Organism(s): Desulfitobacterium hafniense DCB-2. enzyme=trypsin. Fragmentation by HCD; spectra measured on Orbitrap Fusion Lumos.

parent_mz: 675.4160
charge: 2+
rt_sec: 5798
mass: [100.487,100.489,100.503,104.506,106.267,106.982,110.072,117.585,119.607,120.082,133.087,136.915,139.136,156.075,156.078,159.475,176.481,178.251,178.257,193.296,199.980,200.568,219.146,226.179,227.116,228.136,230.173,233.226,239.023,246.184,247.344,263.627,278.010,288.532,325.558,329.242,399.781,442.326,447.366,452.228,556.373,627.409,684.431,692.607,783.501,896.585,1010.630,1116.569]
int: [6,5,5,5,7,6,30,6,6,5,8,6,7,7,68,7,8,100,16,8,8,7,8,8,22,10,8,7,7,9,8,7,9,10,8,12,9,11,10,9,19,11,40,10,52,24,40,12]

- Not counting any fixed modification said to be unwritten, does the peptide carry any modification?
  Yes, this peptide has a TMT 6/10/11-plex tag on the N-terminus.

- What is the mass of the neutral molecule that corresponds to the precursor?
  (m/z − 1.00728) × 2 = 1348.817 Da.

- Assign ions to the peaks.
  156.078 [y1 +H]; 227.116 [y2 +A]; 329.242 [b1 +(tmt)-V]; 442.326 [b2 +L]; 556.373 [b3 +N]; 627.409 [b4 +A]; 684.431 [b5 +G]; 783.501 [b6 +V]; 896.585 [b7 +L]; 1010.630 [b8 +N]; 228.136 [internal-LN]; 110.072 [imm(H)]; 230.173 [intact tag]

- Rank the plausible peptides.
  (tmt)-VLNAGVLNIAH [very high, 99%]

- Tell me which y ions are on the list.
  y1 and y2.